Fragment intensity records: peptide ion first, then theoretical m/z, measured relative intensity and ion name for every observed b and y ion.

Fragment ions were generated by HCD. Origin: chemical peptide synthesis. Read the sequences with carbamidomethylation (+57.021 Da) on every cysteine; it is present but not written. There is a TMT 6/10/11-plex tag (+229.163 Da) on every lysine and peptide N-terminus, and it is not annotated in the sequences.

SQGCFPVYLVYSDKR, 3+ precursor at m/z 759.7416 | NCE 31
175.119 10 y1
266.692 100 y2++
532.377 10 y2
662.313 20 b4
734.922 20 y10++
809.381 40 b5
897.499 20 y5
916.982 10 y13++
981.011 10 y14++
996.568 10 y6
1005.503 30 b7
1052.053 20 b14++
1168.566 20 b8
1272.715 10 y8
1745.841 20 b13

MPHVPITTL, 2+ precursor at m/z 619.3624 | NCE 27
233.150 7 y2
334.197 11 y3
347.699 27 b4++
361.211 8 b1
396.225 16 b5++
452.767 52 b6++
503.291 23 b7++
544.334 70 y5
553.815 13 b8++
595.322 23 b3
643.403 5 y6
694.391 100 b4
877.514 1 y8
904.528 5 b6
1005.575 2 b7

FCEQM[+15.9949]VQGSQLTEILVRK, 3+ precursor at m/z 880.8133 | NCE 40
316.226 3 y3++
372.768 6 y4++
376.276 100 y1
377.239 40 b1
429.310 26 y5++
493.832 9 y6++
532.377 11 y2
537.269 41 b2
544.355 9 y7++
600.898 6 y8++
631.445 10 y3
664.927 7 y9++
666.312 61 b3
708.443 8 y10++
736.954 15 y11++
744.529 15 y4
794.370 81 b4
800.983 20 y12++
857.613 24 y5
941.406 21 b5
986.656 19 y6
1040.474 10 b6
1087.704 40 y7
1200.788 24 y8
1328.846 12 y9
1415.878 8 y10
1472.900 31 y11
1600.958 17 y12
1700.027 7 y13

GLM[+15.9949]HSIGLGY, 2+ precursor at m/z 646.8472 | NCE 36
182.081 8 y1
239.103 17 y2
287.192 3 b1
352.187 3 y3
386.205 100 b5++
400.276 16 b2
409.208 2 y4
442.747 6 b6++
471.257 57 b7++
522.292 1 y5
527.799 2 b8++
547.311 51 b3
556.310 3 b9++
684.370 14 b4
746.383 1 y7
771.402 11 b5
884.486 2 b6
941.508 4 b7

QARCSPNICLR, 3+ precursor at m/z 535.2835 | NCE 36
175.119 88 y1
224.620 1 y3++
288.203 12 y2
293.187 38 b3++
358.229 23 b1
373.202 13 b4++
386.710 26 y6++
416.718 23 b5++
429.266 22 b2
448.234 32 y3
561.318 27 y4
578.808 58 b8++
585.367 5 b3
623.811 18 y10++
658.824 73 b9++
675.361 33 y5
715.366 28 b10++
772.413 100 y6
859.445 36 y7
1019.476 29 y8
1043.525 9 b7
1156.609 2 b8
1316.640 2 b9

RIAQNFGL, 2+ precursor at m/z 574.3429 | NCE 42
132.102 28 y1
189.123 28 y2
336.192 5 y3
349.729 45 b4++
386.271 27 b1
406.751 100 b5++
480.285 16 b6++
499.355 5 b2
508.796 14 b7++
570.393 33 b3
698.451 28 b4
812.494 60 b5
959.562 2 b6
1016.584 3 b7

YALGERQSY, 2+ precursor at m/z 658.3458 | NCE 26
182.081 21 y1
269.113 32 y2
393.234 66 b1
397.172 16 y3
460.264 100 b6++
464.271 52 b2
524.293 46 b7++
553.273 61 y4
567.809 71 b8++
634.376 26 b4
739.337 47 y6
763.419 95 b5
852.421 43 y7
919.520 13 b6
923.458 96 y8

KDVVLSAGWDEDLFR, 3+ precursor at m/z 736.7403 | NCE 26
351.731 100 b2++
401.265 43 b3++
435.271 43 y3
450.800 86 b4++
507.342 86 b5++
550.858 71 b6++
586.376 71 b7++
614.887 43 b8++
679.341 29 y5
707.927 14 b9++
765.440 57 b10++
887.475 57 b12++
1037.469 29 y8
1195.538 14 y10

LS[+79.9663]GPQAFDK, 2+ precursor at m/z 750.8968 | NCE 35
343.254 42 b1
376.276 100 y1
491.303 21 y2
510.253 5 b2
638.371 19 y3
709.408 16 y4
837.467 3 y5
934.520 16 y6
991.541 29 y7
1010.491 3 b7
1125.518 4 b8